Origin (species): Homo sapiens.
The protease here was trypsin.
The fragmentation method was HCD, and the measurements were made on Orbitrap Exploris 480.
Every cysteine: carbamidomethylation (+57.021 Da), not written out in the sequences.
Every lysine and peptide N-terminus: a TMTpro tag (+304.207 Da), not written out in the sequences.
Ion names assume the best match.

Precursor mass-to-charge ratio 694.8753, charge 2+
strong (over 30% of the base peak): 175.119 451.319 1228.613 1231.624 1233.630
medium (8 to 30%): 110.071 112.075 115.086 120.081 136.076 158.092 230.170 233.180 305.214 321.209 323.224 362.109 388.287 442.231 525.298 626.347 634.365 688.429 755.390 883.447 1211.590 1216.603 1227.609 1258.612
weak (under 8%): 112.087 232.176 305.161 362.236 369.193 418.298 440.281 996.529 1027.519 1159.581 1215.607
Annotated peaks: imm R-NH3 = 112.09; imm F = 120.08; imm Y = 136.08; y1-NH3 = 158.09; y1 = 175.12; y2-NH3 = 305.16; tag ion = 305.21; b1 = 362.24; Q(deam)QLA internal = 442.23; b2 = 525.30; b3 = 626.35; y5 = 634.37; b4 = 755.39; b5 = 883.45; b6 = 996.53; y8 = 1027.52
Candidate: GYTQ(deam)QLAFR (confident, 99%)
Calculated mass: 1387.7421 Da
Precursor mass error: -4.3 ppm
Bonds covered: 7 of 8
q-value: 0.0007
Measured neutral mass: 1387.736 Da
Order not fixed by the main ion series: A7-F8